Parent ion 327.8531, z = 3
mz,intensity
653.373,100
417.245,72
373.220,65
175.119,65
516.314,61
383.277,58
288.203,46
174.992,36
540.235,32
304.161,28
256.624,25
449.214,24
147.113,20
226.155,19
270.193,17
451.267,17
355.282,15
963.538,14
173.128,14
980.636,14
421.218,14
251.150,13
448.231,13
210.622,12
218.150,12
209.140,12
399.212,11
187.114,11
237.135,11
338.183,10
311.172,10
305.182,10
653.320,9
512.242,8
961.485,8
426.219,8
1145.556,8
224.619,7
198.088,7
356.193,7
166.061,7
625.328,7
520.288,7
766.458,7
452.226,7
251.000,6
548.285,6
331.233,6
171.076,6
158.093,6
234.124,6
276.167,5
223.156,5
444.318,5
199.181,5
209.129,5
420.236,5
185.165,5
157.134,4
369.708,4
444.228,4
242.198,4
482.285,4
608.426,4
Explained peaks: y1-NH3 158.093, y1 175.119, b2-H2O 198.088, y3(2+) 209.129, b4-H2O(2+) 224.619, y2 304.161, b3-H2O 311.172, int(SIH) 338.183, y3 417.245, b4-H2O 448.231, b4-NH3 449.214, y4 516.314, b5-NH3 548.285, y5 653.373, y6 766.458
Proposed sequence: QSIHVLER
Posterior probability: 0.99
Modified residues: none
Theoretical neutral mass: 980.5403 Da
Mass error: -2.9 ppm
Explained intensity: 39%
Backbone bonds with an ion: 6 of 7
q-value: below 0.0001
From protein: Oxysterol-binding protein-related protein 6 (Osbpl6, Q8BXR9)
Location: 34-41
Measured neutral mass: 980.537 Da
Order taken from the database: Q1-S2

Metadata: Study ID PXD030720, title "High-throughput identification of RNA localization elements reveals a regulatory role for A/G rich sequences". Sample source (organism): Mus musculus. Digestion: trypsin. Instrument: Q Exactive HF. The software merged each recognised isotope cluster into one peak at charge 1.